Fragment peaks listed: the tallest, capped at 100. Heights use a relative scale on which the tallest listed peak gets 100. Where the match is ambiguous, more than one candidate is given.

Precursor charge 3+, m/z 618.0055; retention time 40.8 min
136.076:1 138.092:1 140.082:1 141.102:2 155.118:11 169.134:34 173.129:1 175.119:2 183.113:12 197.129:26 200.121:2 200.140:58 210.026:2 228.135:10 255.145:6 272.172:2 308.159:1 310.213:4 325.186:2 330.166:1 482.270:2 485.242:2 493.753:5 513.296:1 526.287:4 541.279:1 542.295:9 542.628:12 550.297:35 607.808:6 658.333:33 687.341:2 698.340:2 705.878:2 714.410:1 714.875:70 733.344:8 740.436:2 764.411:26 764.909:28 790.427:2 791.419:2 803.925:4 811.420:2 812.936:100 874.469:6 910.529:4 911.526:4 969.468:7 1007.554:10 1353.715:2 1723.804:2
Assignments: 169.13 [internal-PV-28]; 175.12 [y1]; 197.13 [internal-PV]; 200.14 [a2]; 228.14 [b2]; 255.15 [y2-17]; 272.17 [y2]; 308.16 [b3-17]; 310.21 [internal-LPV]; 325.19 [b3]; 330.17 [internal-ITD]; 482.27 [internal-DLPR]; 485.24 [y9-17^2]; 493.75 [y9^2]; 526.29 [internal-PVITD]; 542.30 [y15^3]; 542.63 [y15^3 iso1]; 550.30 [y10^2]; 607.81 [y11^2]; 658.33 [y12^2]; 705.88 [y13-18^2]; 714.88 [y13^2]; 733.34 [y7]; 764.41 [y14^2]; 764.91 [y14^2 iso1]; 803.93 [y15-18^2]; 812.94 [y15^2]; 969.47 [y9-17]
First choice: NLPVITDLPRN[+0.9840]STASPR
Confidence: very likely
PTMs: deamidation on N11; Molecular formula: C79H134N24O27; Calculated mass: 1850.9850 Da; Precursor mass error: +5.2 ppm; Matched intensity: 86%; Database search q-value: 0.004; From protein: Uncharacterized protein C17orf78 homolog (Gm11437, Q5QR91); Residues: 99-115; Measured neutral mass: 1850.995 Da; Stretches of unproven order: N1-L2, P9-R10, N11-S15

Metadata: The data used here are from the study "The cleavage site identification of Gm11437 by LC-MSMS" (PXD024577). Organism(s): Mus musculus. The digesting enzyme was trypsin. Measured on Q Exactive.